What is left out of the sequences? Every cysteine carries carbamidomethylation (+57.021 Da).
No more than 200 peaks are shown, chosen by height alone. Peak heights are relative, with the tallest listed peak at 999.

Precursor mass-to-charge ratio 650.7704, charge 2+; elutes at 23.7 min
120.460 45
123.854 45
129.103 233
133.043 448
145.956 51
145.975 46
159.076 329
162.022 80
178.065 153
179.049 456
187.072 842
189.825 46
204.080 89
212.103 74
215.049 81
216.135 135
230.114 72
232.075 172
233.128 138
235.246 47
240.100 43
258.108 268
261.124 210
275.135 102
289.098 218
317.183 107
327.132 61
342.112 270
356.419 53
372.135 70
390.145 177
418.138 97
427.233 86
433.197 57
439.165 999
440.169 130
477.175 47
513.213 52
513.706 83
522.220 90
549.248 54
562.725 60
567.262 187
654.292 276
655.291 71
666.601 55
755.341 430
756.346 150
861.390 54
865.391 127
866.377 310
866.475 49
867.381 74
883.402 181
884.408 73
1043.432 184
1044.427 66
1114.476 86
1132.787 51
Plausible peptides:
1) DAACQTSKPYC 99%
Molecular formula: C52H81N15O20S2; Calculated mass: 1299.5224 Da; Explained intensity: 83%; Cleavages seen: 9 of 10; Order not shown by the fragments: D1-A2
Ions assigned: 439.17 [y3], 187.07 [b2], 179.05 [y1], 133.04 [imm C(cam)], 755.34 [y6], 159.08 [a2], 866.38 [y7-NH3], 654.29 [y5], 342.11 [y2], 258.11 [b3], 289.10 [int. CQ], 261.12 [int. PY], 567.26 [y4], 1043.43 [y8], 883.40 [y7], 390.15 [a4], 232.08 [int. AC], 756.35 [y6 13C], 233.13 [int. PY-CO], 216.14 [int. SK], 440.17 [y3 13C], 865.39 [y7-H2O], 317.18 [int. TSK], 418.14 [b4], 522.22 [y8 2+], 204.08 [int. AC-CO], 1114.48 [y9], 513.71 [y8-NH3 2+], 867.38 [y7-NH3 13C], 884.41 [y7 13C], 230.11 [a3], 655.29 [y5 13C], 1044.43 [y8 13C], 433.20 [y7-H2O 2+], 549.25 [y4-H2O], 513.21 [y8-H2O 2+], 477.18 [int. CQTS], 240.10 [b3-H2O]

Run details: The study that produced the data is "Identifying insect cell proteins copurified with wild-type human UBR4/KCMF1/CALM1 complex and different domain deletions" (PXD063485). The biological material was derived from Trichoplusia ni. Sample conditions: strain: High Five cells; material: purified recombinant human UBR4/KCMF1/CALM1 complex with copurified insect proteins; extract: HisTrap affinity and size-exclusion purification. Peptides were generated by digestion with Asp-N. The fragmentation method was HCD, and the measurements were made on Orbitrap Exploris 480.